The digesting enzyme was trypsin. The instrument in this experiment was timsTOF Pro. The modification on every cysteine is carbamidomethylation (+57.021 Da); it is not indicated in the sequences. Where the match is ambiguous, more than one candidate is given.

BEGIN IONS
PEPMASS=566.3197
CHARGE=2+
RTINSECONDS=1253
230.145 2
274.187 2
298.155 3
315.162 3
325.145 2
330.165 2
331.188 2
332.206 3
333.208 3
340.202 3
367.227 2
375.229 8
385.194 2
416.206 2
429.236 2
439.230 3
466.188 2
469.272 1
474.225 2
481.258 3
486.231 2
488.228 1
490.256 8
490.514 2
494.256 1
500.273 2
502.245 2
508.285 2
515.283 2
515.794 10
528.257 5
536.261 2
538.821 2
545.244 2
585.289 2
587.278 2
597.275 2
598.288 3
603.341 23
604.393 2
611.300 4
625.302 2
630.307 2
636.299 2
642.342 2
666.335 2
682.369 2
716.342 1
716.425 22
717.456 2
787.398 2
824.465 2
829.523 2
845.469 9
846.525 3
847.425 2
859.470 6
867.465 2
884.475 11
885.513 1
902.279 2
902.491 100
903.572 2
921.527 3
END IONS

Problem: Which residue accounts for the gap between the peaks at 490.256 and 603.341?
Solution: The spacing comes out at 113.085. That corresponds to leucine or isoleucine (L/I), residue mass 113.084.

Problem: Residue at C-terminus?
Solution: It is arginine (R).

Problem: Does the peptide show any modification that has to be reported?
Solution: The answer is no.

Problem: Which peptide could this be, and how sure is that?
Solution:
#1 TKGEILDTVR | 99%

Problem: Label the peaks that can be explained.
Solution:
mz,ion
274.19,y(2)
375.23,y(3)
490.26,y(4)
603.34,y(5)
716.43,y(6)
845.47,y(7)
902.49,y(8)
515.79,y(9)++
230.15,b(2)
416.21,b(4)
884.48,y(8)-H2O
315.16,KGE internal
330.17,LDT internal

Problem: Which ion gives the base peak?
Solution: m/z 902.491: y(8), the last 8 residues (GEILDTVR), charge 1+.